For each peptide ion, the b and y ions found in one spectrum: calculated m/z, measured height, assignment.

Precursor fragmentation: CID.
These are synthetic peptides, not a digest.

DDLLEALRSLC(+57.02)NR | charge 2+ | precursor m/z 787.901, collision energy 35
231.06 ... 0.1 b2, 289.16 ... 0.6 y2, 344.15 ... 3.2 b3, 403.21 ... 0.5 y6++, 449.19 ... 1.6 y3
457.23 ... 0.8 b4, 459.75 ... 0.6 y7++, 495.27 ... 13.7 y8++, 507.27 ... 0.1 b9++, 559.79 ... 1.3 y9++
562.28 ... 1.8 y4, 586.27 ... 0.8 b5, 616.33 ... 2.0 y10++, 643.82 ... 0.1 b11++, 649.31 ... 9.1 y5
657.31 ... 1.7 b6, 672.87 ... 100.0 y11++, 730.39 ... 53.3 y12++, 770.39 ... 3.0 b7, 805.41 ... 0.2 y6
918.49 ... 0.3 y7, 926.49 ... 3.3 b8, 989.53 ... 0.3 y8, 1013.53 ... 1.0 b9, 1118.57 ... 0.2 y9
1126.61 ... 2.5 b10, 1231.66 ... 0.1 y10, 1286.64 ... 1.6 b11, 1400.68 ... 2.5 b12

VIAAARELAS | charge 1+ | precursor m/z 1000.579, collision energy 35
284.20 ... 0.4 b3, 355.23 ... 2.3 b4, 419.21 ... 0.2 y4, 426.27 ... 3.8 b5, 575.31 ... 3.9 y5
582.37 ... 22.4 b6, 646.35 ... 4.3 y6, 711.41 ... 22.4 b7, 717.39 ... 5.6 y7, 788.43 ... 5.8 y8
824.50 ... 20.1 b8, 895.54 ... 100.0 b9, 901.51 ... 1.5 y9

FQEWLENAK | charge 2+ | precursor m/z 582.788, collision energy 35
218.15 ... 1.4 y2, 231.12 ... 0.7 y4++, 276.13 ... 35.7 b2, 287.66 ... 0.1 y5++, 332.19 ... 6.4 y3
380.70 ... 0.3 y6++, 405.18 ... 17.2 b3, 445.22 ... 0.5 y7++, 461.24 ... 18.2 y4, 574.32 ... 42.6 y5
591.26 ... 3.4 b4, 704.34 ... 7.1 b5, 760.40 ... 39.2 y6, 833.38 ... 4.5 b6, 889.44 ... 100.0 y7
947.43 ... 1.4 b7, 1017.50 ... 1.3 y8, 1018.46 ... 2.5 b8

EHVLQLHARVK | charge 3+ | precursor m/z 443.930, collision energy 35
147.11 ... 0.4 y1, 183.59 ... 0.1 b3++, 237.16 ... 0.4 y4++, 240.13 ... 0.1 b4++, 246.18 ... 0.6 y2
267.11 ... 6.7 b2, 304.16 ... 0.4 b5++, 305.69 ... 5.8 y5++, 360.71 ... 0.5 b6++, 362.23 ... 6.0 y6++
366.18 ... 4.1 b3, 402.28 ... 3.6 y3, 426.26 ... 15.0 y7++, 429.24 ... 3.4 b7++, 464.75 ... 0.5 b8++
473.32 ... 9.6 y4, 479.26 ... 0.5 b4, 482.81 ... 46.5 y8++, 532.34 ... 100.0 y9++, 542.80 ... 2.1 b9++
592.34 ... 43.6 b10++, 607.32 ... 1.0 b5, 610.38 ... 4.7 y5, 720.40 ... 0.8 b6, 723.46 ... 1.3 y6
851.52 ... 0.1 y7